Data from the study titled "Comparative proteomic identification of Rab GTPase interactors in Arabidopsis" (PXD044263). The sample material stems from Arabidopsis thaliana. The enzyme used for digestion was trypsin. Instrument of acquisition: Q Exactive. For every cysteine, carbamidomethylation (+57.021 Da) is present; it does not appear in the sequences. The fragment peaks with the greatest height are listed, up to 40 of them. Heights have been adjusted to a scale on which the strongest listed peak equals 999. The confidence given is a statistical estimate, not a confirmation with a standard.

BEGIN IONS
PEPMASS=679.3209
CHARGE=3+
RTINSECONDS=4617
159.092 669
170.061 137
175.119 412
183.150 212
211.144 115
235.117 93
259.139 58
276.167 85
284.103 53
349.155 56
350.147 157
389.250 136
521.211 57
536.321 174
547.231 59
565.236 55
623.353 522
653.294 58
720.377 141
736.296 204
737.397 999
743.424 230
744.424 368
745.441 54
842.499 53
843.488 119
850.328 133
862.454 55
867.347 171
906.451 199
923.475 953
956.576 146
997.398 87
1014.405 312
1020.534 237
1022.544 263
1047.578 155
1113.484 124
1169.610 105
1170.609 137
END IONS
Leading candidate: GNPHDNTMFVWNSFLTR 99%
Molecular formula: C91H130N26O26S
Precursor mass error: +1.9 ppm
Matched intensity: 73%
Backbone bonds with an ion: 11 of 16
Neutral mass: 2034.941 Da
Order not shown by the fragments: G1-D5, N6-T7
Peak identities:
- y1+, 175.119
- y2+, 276.167
- y3+, 389.250
- y4+, 536.321
- y5+, 623.353
- y6+, 737.397
- y7+, 923.475
- y8+, 1022.544
- y9+, 1169.610
- b5+, 521.211
- b7+, 736.296
- b8+, 867.347
- b9+, 1014.405
- b10+, 1113.484
- y2-NH3+, 259.139
- y6-NH3+, 720.377
- y7-NH3+, 906.451
- b9-NH3+, 997.398
- internal PH, 235.117
- internal PHD, 350.147
- internal PHDNT, 565.236
- imm W, 159.092
- y9+ iso1, 1170.609